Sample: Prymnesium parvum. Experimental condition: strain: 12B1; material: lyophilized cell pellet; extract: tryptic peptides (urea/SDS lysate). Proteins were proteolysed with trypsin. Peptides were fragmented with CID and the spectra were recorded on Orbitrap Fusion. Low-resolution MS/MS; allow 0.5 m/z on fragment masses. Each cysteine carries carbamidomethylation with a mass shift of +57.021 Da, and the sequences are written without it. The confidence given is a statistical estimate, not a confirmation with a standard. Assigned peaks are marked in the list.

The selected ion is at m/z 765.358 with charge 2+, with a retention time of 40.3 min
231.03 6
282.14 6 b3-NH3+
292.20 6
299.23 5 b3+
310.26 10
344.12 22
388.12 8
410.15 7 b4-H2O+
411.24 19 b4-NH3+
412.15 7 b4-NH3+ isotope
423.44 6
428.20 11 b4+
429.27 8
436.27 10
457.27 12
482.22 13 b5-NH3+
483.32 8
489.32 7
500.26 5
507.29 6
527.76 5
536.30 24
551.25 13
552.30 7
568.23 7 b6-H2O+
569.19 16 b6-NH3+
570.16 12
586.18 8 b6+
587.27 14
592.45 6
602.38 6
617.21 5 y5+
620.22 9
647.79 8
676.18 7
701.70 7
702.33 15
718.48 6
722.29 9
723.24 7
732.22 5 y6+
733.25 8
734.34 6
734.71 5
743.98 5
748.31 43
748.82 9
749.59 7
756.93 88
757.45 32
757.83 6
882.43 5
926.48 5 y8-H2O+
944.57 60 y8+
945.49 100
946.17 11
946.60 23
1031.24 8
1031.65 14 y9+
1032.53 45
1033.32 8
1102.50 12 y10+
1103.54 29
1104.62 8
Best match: QGLEASPDDTNQVR - 0.99
Chemical formula: C61H100N20O26
Bond coverage: 6 of 13
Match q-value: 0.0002
Taxon: Prymnesium parvum
Observed mass: 1528.701 Da